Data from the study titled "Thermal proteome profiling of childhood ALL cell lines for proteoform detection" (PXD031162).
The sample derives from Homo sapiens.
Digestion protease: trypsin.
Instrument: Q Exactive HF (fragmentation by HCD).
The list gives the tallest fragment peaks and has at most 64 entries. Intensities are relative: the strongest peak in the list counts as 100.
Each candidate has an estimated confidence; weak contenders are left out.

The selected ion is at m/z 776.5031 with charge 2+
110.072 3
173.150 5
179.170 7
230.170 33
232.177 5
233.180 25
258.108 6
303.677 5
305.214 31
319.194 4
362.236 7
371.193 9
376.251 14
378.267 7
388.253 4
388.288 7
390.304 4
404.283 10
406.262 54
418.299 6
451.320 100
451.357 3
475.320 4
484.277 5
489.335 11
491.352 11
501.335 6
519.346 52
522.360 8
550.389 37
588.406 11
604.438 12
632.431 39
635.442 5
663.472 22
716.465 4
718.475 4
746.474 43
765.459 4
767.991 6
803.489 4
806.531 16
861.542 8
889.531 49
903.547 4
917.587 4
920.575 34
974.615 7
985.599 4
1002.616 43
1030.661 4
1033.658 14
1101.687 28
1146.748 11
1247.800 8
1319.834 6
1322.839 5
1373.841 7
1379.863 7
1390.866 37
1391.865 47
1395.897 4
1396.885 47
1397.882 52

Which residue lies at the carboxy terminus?
The residue is lysine (K).

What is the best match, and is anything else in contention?
(tmtpro)-TLINE(me)LVK(tmtpro) (confidence 90%)

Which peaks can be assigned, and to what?
y1 451.32, b1 406.26, b2 519.35, b5 889.53, b4 746.47, b6 1002.62, b3 632.43, y2 550.39, y5 920.58, cleaved tag 305.21, b7 1101.69, y3 663.47, y4 806.53, y6 1033.66, a3 604.44, y7 1146.75, a2 491.35, internal INE(me) 371.19, a5 861.54, a6 974.62, a1 378.27, b2-H2O 501.34, internal NE(me) 258.11, parent-NH3++ 767.99, internal LINE(me) 484.28, y5-NH3 903.55, a4 718.48

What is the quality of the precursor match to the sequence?
The error is +1.5 ppm relative to the theoretical m/z of 776.5019.

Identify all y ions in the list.
y1, y2, y3, y4, y5, y6 and y7.

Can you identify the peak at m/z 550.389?
The annotation at m/z 550.389 is y2, which stands for the last 2 residues (VK), charge 1+.